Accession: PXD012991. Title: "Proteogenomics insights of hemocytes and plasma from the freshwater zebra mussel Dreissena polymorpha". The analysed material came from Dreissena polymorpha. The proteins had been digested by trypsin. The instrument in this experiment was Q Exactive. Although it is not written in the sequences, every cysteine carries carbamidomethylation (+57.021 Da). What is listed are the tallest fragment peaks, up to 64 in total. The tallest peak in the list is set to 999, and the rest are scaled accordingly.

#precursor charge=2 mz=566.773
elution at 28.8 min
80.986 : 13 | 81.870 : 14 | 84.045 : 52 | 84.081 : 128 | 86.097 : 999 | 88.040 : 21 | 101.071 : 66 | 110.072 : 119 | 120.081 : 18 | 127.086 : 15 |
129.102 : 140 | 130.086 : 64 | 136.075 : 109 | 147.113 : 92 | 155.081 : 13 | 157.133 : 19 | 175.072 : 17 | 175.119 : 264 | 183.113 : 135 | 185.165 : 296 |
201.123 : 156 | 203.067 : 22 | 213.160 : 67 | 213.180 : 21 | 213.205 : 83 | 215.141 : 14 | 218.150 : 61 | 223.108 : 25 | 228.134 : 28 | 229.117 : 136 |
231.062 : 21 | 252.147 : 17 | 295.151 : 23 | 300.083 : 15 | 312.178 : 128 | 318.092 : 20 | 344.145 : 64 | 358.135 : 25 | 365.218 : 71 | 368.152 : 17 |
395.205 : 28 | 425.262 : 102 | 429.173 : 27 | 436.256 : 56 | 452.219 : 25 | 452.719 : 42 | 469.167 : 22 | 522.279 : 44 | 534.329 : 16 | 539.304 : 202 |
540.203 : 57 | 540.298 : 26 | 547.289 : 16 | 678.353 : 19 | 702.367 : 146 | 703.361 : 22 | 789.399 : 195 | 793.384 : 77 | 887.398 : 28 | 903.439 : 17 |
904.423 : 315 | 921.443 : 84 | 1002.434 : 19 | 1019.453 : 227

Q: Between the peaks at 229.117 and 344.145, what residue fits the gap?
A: The gap amounts to 115.028; the matching residue is aspartate (D) at residue mass 115.027.

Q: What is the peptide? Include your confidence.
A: LDDSYNLHR
P(correct): 99%
Alternatives: none

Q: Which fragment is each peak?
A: 86.097 L/I immonium, 88.040 D immonium, 110.072 H immonium, 136.075 Y immonium, 175.072 int(DS-CO), 175.119 y1, 201.123 a2, 203.067 int(DS), 228.134 int(NL), 229.117 b2, 231.062 int(DD), 295.151 y2-NH3, 300.083 int(DDS-H2O), 312.178 y2, 318.092 int(DDS), 344.145 b3, 395.205 y6^2, 425.262 y3, 452.719 y7^2, 522.279 y4-NH3, 539.304 y4, 702.367 y5, 789.399 y6, 887.398 y7-NH3, 904.423 y7, 1002.434 y8-NH3, 1019.453 y8

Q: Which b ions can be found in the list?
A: b2 and b3.

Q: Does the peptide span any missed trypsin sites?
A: No missed cleavages.

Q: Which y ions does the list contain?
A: y1, y2, y3, y4, y5, y6, y7 and y8.

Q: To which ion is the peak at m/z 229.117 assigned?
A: The m/z 229.117 peak is b2, meaning the first 2 residues (LD), charge 1+.